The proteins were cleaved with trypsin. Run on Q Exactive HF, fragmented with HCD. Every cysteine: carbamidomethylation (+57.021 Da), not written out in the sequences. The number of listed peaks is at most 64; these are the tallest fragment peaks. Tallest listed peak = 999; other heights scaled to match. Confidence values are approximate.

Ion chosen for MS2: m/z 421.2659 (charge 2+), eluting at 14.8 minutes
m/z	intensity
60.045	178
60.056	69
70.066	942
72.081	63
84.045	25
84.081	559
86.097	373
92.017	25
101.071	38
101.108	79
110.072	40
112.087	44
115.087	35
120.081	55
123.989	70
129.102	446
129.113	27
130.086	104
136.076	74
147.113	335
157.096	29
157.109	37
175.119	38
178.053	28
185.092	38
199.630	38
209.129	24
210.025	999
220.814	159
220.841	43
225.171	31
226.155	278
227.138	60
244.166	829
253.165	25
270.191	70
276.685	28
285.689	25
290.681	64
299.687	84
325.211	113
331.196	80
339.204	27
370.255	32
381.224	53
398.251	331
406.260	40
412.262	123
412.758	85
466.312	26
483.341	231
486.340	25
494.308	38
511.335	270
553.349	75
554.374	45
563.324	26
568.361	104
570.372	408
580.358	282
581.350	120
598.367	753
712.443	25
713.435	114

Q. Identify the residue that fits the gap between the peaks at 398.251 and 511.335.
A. They sit 113.084 apart, and that matches leucine or isoleucine (L/I) (residue mass 113.084).

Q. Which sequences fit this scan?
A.
- RLQLSPK (prob. 0.98)

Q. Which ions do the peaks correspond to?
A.
* 60.045 = S immonium
* 70.066 = P immonium
* 84.045 = Q-NH3 immonium
* 84.081 = K-NH3 immonium
* 86.097 = L/I immonium
* 101.071 = Q immonium
* 101.108 = K immonium
* 112.087 = R-NH3 immonium
* 129.102 = y1-H2O
* 129.113 = a1
* 130.086 = y1-NH3
* 147.113 = y1
* 157.096 = internal SP-CO
* 185.092 = internal SP
* 226.155 = y2-H2O
* 227.138 = y2-NH3
* 244.166 = y2
* 253.165 = b2-NH3
* 270.191 = b2
* 290.681 = b5-H2O++
* 299.687 = b5++
* 331.196 = y3
* 370.255 = a3
* 381.224 = b3-NH3
* 398.251 = b3
* 412.262 = precursor-H2O++
* 483.341 = a4
* 494.308 = b4-NH3
* 511.335 = b4
* 570.372 = a5
* 580.358 = b5-H2O
* 598.367 = b5

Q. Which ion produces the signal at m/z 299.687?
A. m/z 299.687: b5++, the first 5 residues (RLQLS), charge 2+.